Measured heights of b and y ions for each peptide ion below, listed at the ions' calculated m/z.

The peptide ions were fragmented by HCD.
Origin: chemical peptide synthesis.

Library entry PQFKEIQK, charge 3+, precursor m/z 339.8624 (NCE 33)
147.1128, 43% y1
226.1186, 100% b2
251.1446, 2% b4²⁺
275.1714, 19% y2
315.6659, 6% b5²⁺
323.2001, 4% y5²⁺
372.2080, 1% b6²⁺
373.1870, 25% b3
388.2554, 18% y3
501.2820, 7% b4
630.3246, 11% b5
645.3930, 13% y5

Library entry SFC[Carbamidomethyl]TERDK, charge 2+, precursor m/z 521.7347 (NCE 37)
147.1128, 22% y1
235.1077, 13% b2
262.1397, 3% y2
395.1384, 3% b3
404.6845, 18% y6²⁺
418.2408, 12% y3
478.2187, 9% y7²⁺
547.2834, 10% y4
648.3311, 50% y5
808.3618, 100% y6
955.4302, 2% y7

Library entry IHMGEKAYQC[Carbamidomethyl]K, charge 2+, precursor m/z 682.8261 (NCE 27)
251.1503, 88% b2
307.1435, 18% y2
382.1907, 28% b3
435.2020, 7% y3
557.7546, 14% y9²⁺
568.2548, 7% b5
598.2654, 7% y4
609.7734, 9% b10²⁺
626.2841, 89% y10²⁺
669.3025, 10% y5
767.3868, 5% b7
797.3975, 11% y6
926.4400, 4% y7
930.4502, 4% b8
983.4615, 42% y8
1058.5088, 9% b9
1114.5020, 100% y9

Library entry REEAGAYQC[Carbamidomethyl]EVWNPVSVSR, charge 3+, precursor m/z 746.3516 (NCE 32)
175.1190, 8% y1
262.1510, 13% y2
286.1510, 4% b2
307.6483, 2% b6²⁺
322.6899, 10% y6²⁺
361.2194, 5% y3
379.7114, 2% y7²⁺
389.1799, 4% b7²⁺
415.1936, 5% b3
448.2514, 23% y4
453.2092, 5% b8²⁺
486.2307, 4% b4
533.2245, 9% b9²⁺
543.2521, 6% b5
547.3198, 9% y5
597.7458, 3% b10²⁺
614.2892, 58% b6
644.3726, 100% y6
740.3197, 10% b12²⁺
758.4155, 54% y7
777.3526, 37% b7
797.3412, 4% b13²⁺
905.4112, 33% b8
944.4948, 79% y8
1043.5632, 22% y9
1065.4418, 5% b9
1172.6058, 9% y10
1194.4844, 35% b10
1293.5529, 24% b11
1332.6365, 10% y11
1479.6321, 2% b12
1593.6750, 4% b13

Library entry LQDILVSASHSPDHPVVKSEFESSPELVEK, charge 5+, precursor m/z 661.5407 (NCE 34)
147.1128, 42% y1
242.1499, 78% b2
276.1554, 46% y2
357.1768, 77% b3
357.7053, 54% y6²⁺
375.2238, 36% y3
401.2213, 8% y7²⁺
470.2609, 18% b4
488.3079, 36% y4
583.3450, 5% b5
617.3505, 16% y5
714.4033, 100% y6
718.3635, 5% y19³⁺
747.3742, 7% y20³⁺
754.8776, 8% y13²⁺
793.0605, 7% y21³⁺
801.4352, 31% y7
804.4118, 19% y14²⁺
822.0712, 6% y22³⁺
874.7609, 22% y24³⁺
888.4673, 72% y8
896.4485, 4% b25³⁺
902.4724, 37% y16²⁺
907.7838, 11% y25³⁺
939.4628, 7% b26³⁺
971.0018, 11% y17²⁺
1017.5099, 27% y9
1064.5735, 9% b10
1077.0416, 16% y19²⁺
1120.5577, 22% y20²⁺
1164.5782, 21% y10
1293.6208, 6% y11
1380.6530, 21% y12
1508.7479, 8% y13

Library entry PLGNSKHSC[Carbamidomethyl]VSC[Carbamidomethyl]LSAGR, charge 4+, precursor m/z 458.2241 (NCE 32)
175.1190, 12% y1
195.6084, 4% y4²⁺
211.1441, 9% b2
232.1404, 13% y2
268.1656, 3% b3
303.1775, 31% y3
332.1658, 1% y6²⁺
382.2085, 2% b4
389.8574, 5% b11³⁺
390.2096, 100% y4
411.2169, 2% b8²⁺
469.2405, 1% b5
491.2322, 7% b9²⁺
503.2936, 22% y5
540.7664, 11% b10²⁺
584.2824, 13% b11²⁺
663.3243, 8% y6
664.2977, 13% b12²⁺
750.3563, 4% y7

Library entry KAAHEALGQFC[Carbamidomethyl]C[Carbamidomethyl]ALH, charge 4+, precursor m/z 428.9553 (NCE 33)
156.0768, 100% y1
204.6213, 1% b4²⁺
250.6179, 2% y4²⁺
269.1608, 18% y2
271.1765, 1% b3
304.6612, 16% b6²⁺
330.6332, 4% y5²⁺
340.1979, 16% y3
361.2032, 15% b7²⁺
389.7140, 24% b8²⁺
404.1674, 1% y6²⁺
408.2354, 5% b4
453.7432, 24% b9²⁺
482.2202, 2% b13³⁺
500.2286, 28% y4
527.2775, 3% b10²⁺
537.2780, 4% b5
608.3151, 14% b6
660.2592, 10% y5
721.3992, 7% b7
778.4206, 7% b8
807.3276, 1% y6
906.4792, 6% b9

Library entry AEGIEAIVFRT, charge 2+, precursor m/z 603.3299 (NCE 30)
120.0655, 3% y1
201.0870, 35% b2
258.1085, 49% b3
276.1666, 7% y2
371.1925, 15% b4
423.2350, 19% y3
500.2351, 5% b5
522.3035, 41% y4
571.2722, 7% b6
635.3875, 34% y5
684.3563, 3% b7
706.4246, 51% y6
835.4672, 100% y7
948.5513, 6% y8
1005.5728, 46% y9

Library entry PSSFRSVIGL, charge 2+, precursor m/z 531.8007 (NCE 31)
132.1019, 18% y1
185.0921, 17% b2
189.1234, 33% y2
272.1241, 3% b3
302.2074, 6% y3
331.6665, 6% b6²⁺
381.2007, 35% b7²⁺
437.7427, 10% b8²⁺
466.2534, 5% b9²⁺
575.2936, 4% b5
644.4090, 4% y6
662.3256, 8% b6
761.3940, 62% b7
791.4774, 12% y7
874.4781, 39% b8
878.5094, 57% y8
931.4996, 18% b9
965.5414, 100% y9

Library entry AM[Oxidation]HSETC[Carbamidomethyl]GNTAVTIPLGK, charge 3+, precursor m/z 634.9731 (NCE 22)
147.1128, 2% y1
204.1343, 7% y2
219.0798, 1% b2
356.1387, 1% b3
364.2393, 9% y7²⁺
399.7578, 1% y8²⁺
414.2711, 59% y4
417.1495, 2% b7²⁺
450.2816, 6% y9²⁺
502.6817, 23% b9²⁺
527.3552, 11% y5
553.2055, 69% b10²⁺
572.2133, 5% b5
588.7241, 36% b11²⁺
628.4028, 82% y6
638.2582, 15% b12²⁺
673.2610, 7% b6
688.7821, 11% b13²⁺
727.4713, 100% y7
745.3242, 2% b14²⁺
798.5084, 55% y8
833.2916, 3% b7
890.3131, 7% b8
899.5560, 13% y9
1004.3560, 12% b9
1105.4037, 5% b10
1176.4408, 6% b11